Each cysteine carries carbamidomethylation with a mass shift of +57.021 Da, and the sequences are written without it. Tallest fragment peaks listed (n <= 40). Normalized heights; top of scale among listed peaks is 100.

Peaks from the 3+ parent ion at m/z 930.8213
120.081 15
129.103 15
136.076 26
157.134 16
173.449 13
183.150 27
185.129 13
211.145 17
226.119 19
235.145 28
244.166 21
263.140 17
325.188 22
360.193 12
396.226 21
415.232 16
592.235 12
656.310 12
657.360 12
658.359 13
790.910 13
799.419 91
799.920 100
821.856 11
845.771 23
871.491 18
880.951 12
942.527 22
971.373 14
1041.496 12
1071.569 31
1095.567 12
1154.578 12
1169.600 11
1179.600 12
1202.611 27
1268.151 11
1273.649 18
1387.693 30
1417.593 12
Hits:
- AIAPTFGGINLEDIKAPECFKIETR 60%
Observed mass: 2789.442 Da
Labelled peaks: F immonium (120.081) | a2 (157.134) | b2 (185.129) | b7 (658.359) | y22+++ (845.771) | y19++ (1095.567) | y22++ (1268.151)
Probable second peptide in the scan: VYPINAMEATLEIGNPK (2+), giving y2 (244.166) | b2 (263.140) | b3 (360.193) | y4 (415.232) | y6 (657.360) | y8 (871.491) | y9 (942.527) | y10 (1071.569) | y11 (1202.611) | y12 (1273.649) | y13 (1387.693)

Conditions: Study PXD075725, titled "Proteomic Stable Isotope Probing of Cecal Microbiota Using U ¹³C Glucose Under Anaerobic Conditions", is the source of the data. Conditions of this sample: organism: mouse cecal microbiota; treatment: 100% U-13C glucose labelling; medium: deoxygenated M9 medium with 0.3 g/L sodium thioglycolate; setting: anaerobic incubation. Proteins were subjected to digestion with trypsin. Spectra were recorded on Orbitrap Fusion Lumos using HCD fragmentation.